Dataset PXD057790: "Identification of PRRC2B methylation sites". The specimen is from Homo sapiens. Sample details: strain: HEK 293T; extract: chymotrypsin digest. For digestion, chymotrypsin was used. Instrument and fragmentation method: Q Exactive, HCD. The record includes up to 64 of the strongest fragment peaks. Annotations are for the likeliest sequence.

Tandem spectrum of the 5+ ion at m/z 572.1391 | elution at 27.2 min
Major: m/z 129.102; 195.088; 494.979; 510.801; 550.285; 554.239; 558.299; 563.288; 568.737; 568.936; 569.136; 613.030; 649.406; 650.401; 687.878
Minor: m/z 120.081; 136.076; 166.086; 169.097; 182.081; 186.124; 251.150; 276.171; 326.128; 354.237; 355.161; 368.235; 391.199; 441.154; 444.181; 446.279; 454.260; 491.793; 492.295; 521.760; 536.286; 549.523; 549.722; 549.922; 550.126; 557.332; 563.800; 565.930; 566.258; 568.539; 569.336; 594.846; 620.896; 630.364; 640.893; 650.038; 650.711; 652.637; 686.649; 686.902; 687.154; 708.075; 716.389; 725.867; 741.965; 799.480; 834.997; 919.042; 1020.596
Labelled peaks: b2 (251.150), PAAD internal (355.161), b6++ (368.235), b8++ (446.279), y14+++ (494.979), b9++ (510.801), y26^5 (549.523), y26^5 isotope (549.722), y26^5 2nd isotope (549.922), y26^5 3rd isotope (550.126), precursor-H2O^5 (568.539), precursor-NH3^5 (568.737), precursor-NH3^5 isotope (568.936), precursor-NH3^5 2nd isotope (569.136), precursor-NH3^5 3rd isotope (569.336), b11++ (594.846), y18+++ (613.030), y11++ (620.896), b12++ (630.364), y12-NH3++ (640.893), y12++ (649.406), b13++ (687.878), y21+++ (708.075), b14++ (716.389), y14++ (741.965), y15++ (799.480), y16++ (834.997), y18++ (919.042), b9 (1020.596)
Best hit: IHRKTVGVEPAADGKGVVVVIKRRSGQ
Confidence: 0.90
Molecular formula: C124H218N42O35
Precursor error: +0.7 ppm
From protein: Large ribosomal subunit protein eL28 (RPL28, P46779)
Observed mass: 2855.659 Da
Termini: one end was not made by the enzyme
Stretches of unproven order: R3-V6, G7-V8, P10-A11, V17-Q27